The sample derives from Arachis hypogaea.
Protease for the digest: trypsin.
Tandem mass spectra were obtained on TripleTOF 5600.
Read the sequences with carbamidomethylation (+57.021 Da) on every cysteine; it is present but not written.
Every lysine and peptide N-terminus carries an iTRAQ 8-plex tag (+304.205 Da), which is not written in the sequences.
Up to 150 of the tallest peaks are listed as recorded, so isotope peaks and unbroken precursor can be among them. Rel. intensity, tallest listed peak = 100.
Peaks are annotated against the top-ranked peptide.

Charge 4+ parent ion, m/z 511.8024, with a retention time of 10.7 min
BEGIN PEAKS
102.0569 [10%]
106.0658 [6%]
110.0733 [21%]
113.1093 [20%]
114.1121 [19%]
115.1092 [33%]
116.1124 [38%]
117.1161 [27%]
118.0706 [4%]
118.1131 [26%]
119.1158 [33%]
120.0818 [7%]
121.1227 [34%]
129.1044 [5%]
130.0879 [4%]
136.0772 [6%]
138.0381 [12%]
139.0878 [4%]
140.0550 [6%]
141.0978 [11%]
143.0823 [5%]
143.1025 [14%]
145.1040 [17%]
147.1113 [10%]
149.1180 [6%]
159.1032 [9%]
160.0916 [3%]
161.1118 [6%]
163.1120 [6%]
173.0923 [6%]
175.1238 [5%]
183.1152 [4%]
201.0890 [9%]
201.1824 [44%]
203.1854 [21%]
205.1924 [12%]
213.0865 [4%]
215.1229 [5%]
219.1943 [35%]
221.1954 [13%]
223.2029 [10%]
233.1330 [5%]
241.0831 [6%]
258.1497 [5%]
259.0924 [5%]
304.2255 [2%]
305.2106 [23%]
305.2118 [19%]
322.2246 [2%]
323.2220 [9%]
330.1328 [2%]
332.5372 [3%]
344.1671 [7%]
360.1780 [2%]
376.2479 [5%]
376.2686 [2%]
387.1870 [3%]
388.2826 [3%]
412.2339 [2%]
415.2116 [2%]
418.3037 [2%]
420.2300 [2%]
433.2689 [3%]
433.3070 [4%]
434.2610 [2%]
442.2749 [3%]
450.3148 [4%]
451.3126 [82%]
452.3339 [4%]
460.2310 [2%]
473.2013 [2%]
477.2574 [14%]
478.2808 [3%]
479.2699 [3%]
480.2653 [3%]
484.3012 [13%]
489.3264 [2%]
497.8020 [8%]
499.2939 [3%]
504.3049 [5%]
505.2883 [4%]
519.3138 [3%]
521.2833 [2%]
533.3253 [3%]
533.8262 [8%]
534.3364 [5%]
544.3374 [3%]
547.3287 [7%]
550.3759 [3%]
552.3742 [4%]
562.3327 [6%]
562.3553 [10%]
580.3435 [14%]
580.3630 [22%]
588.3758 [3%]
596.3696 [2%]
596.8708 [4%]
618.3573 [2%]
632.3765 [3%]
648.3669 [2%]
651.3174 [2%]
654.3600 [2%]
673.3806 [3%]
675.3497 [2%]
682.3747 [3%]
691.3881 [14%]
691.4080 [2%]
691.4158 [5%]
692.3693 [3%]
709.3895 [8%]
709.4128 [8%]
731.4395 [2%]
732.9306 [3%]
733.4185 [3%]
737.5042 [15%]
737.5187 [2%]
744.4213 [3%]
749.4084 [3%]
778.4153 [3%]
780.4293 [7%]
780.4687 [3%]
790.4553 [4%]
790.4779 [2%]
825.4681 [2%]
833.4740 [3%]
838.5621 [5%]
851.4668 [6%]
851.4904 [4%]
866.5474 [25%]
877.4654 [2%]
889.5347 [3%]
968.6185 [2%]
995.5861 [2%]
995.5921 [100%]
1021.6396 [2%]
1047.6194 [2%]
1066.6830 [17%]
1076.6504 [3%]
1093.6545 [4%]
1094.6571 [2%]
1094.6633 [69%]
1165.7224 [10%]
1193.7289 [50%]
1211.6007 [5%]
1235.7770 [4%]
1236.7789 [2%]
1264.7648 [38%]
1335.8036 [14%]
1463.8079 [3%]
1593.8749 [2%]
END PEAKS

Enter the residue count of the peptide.
Residues: 10.

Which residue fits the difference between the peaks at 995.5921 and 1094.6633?
Peak-to-peak difference 99.0712; matches valine (V), residue mass 99.0684.

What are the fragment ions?
451.3126 → y1+ +K
580.3630 → y2+ +E
709.4128 → y3+ +E
780.4293 → y4+ +A
851.4668 → y5+ +A
654.3600 → y9++
737.5042 → b1+ +K
866.5474 → b2+ +E
995.5921 → b3+ +E
1094.6633 → b4+ +V
1193.7289 → b5+ +V
1264.7648 → b6+ +A
1335.8036 → b7+ +A
732.9306 → b8++ +E
1593.8749 → b9+ +E
433.3070 → y1-H2O+
562.3553 → y2-H2O+
691.3881 → y3-H2O+
692.3693 → y3-NH3+
833.4740 → y5-H2O+
1076.6504 → b4-H2O+
588.3758 → b5-H2O++
838.5621 → a2+
143.0823 → int AA
259.0924 → int EE
305.2106 → cleaved tag
113.1093 → reporter ion
114.1121 → reporter ion
115.1092 → reporter ion
116.1124 → reporter ion
117.1161 → reporter ion
118.1131 → reporter ion
119.1158 → reporter ion
121.1227 → reporter ion

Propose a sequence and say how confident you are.
KEEVVAAEEK 99%

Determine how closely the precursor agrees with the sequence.
By calculation the m/z is 511.8068, which means an error of -8.6 ppm.

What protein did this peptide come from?
Patellin-3 (Ahy_B03g067309, A0A445A6E4), residues 167 to 176; the same sequence is also encoded elsewhere (other genes: 1).

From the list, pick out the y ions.
y1, y2, y3, y4, y5 and y9.